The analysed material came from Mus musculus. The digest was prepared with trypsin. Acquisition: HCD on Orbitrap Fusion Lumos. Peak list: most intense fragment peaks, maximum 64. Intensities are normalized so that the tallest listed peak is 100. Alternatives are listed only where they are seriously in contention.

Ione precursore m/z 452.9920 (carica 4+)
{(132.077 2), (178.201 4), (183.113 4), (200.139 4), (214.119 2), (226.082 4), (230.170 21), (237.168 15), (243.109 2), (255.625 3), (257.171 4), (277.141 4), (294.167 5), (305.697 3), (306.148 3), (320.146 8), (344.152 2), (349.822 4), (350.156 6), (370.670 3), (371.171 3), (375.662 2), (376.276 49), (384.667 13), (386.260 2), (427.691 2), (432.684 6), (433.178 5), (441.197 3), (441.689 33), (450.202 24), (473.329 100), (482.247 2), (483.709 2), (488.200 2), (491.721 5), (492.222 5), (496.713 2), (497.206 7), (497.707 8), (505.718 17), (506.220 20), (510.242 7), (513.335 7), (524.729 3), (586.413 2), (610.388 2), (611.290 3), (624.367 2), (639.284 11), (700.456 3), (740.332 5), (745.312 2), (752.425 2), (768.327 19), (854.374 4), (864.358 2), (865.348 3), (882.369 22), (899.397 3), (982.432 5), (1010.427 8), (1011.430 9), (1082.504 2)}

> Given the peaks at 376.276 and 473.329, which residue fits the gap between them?
Subtraction gives 97.053, which matches the residue mass of proline (P) (97.053).

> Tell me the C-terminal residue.
Lysine (K)

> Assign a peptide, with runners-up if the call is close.
  HRSEEENQVNLPK[+229.1629], 99%

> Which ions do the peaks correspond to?
473.329: y2+, 376.276: y1+, 441.689: b7++, 882.369: b7+, 230.170: intact tag, 506.220: b8++ 13C, 768.327: b6+, 505.718: b8++, 237.168: y2++, 384.667: b6++, 639.284: b5+, 1011.430: b8+ 13C, 497.707: b8-NH3++ 13C, 1010.427: b8+, 320.146: b5++, 497.206: b8-NH3++, 510.242: b4+, 432.684: b7-H2O++, 294.167: b2+, 740.332: a6+, 433.178: b7-NH3++, 982.432: a8+, 277.141: b2-NH3+, 854.374: a7+, 255.625: b4++, 700.456: y4+, 611.290: a5+, 865.348: b7-NH3+, 375.662: b6-H2O++, 243.109: int(NQ), 586.413: y3+, 482.247: a4+, 496.713: b8-H2O++, 864.358: b7-H2O+, 214.119: int(VN)

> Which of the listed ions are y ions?
y1, y2, y3 and y4.

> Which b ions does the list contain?
b2, b4, b5, b6, b7 and b8.

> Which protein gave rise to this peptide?
GTP cyclohydrolase 1 (Gch1, Q05915), residues 49 to 61.

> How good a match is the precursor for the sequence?
Theoretical m/z 452.9918; mass error +0.5 ppm.